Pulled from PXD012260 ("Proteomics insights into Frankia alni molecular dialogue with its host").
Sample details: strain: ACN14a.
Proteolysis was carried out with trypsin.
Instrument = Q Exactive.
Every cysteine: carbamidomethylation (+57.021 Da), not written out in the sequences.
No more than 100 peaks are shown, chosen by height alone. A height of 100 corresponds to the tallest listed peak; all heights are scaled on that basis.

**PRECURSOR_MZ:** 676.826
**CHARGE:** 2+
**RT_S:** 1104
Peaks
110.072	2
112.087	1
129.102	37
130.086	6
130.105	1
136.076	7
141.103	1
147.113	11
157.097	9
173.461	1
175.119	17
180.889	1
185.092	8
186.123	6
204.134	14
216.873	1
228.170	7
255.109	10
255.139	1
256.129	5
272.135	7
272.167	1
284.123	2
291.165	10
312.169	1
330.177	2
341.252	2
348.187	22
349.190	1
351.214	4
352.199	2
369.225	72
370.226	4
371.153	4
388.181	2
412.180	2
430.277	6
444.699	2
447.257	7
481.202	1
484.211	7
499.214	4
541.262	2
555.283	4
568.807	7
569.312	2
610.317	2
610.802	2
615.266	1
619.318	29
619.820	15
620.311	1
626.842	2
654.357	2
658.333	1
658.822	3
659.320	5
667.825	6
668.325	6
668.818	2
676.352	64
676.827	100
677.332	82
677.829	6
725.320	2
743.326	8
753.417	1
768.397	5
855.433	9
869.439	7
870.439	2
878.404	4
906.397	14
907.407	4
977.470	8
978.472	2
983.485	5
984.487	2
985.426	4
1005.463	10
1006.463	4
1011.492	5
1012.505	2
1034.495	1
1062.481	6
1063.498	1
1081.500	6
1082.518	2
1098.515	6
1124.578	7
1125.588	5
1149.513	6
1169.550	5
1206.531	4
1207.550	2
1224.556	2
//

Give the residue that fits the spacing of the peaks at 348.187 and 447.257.
A residue mass of 99.068, that of valine (V), matches the observed gap of 99.070.

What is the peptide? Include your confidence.
DRPDASTYVGSGK
Probability correct: 0.99

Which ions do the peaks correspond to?
immonium R-NH3 at 112.087, y1-H2O at 129.102, y1-NH3 at 130.086, y1-H2O iso1 at 130.105, immonium Y at 136.076, y1 at 147.113, int(VG) at 157.097, y2-H2O at 186.123, y2 at 204.134, b2-NH3 at 255.109, b2 at 272.135, int(PDA) at 284.123, y3 at 291.165, y4-H2O at 330.177, y4 at 348.187, y4 iso1 at 349.190, int(PDAS) at 371.153, b8-H2O(2+) at 444.699, y5 at 447.257, b4 at 484.211, y11(2+) at 541.262, y6 at 610.317, y12-NH3(2+) at 610.802, y12(2+) at 619.318, y12(2+) iso1 at 619.820, precursor-H2O(2+) at 667.825, precursor-H2O(2+) iso1 at 668.325, precursor(2+) at 676.827, precursor(2+) iso1 at 677.332, precursor(2+) iso2 at 677.829, b7-H2O at 725.320, b7 at 743.326, y9 at 869.439, y9 iso1 at 870.439, a8 at 878.404, b8 at 906.397, b8 iso1 at 907.407, a9 at 977.470, a9 iso1 at 978.472, b9 at 1005.463, b9 iso1 at 1006.463, a10 at 1034.495, b10 at 1062.481, y11-H2O at 1063.498, y11 at 1081.500, b11 at 1149.513, b12 at 1206.531
Another precursor seems to contribute: VKIEETEKTFK [z=2] - b2 at 228.170, b3 at 341.252, y6 at 753.417, y8 at 1011.492, y9 at 1124.578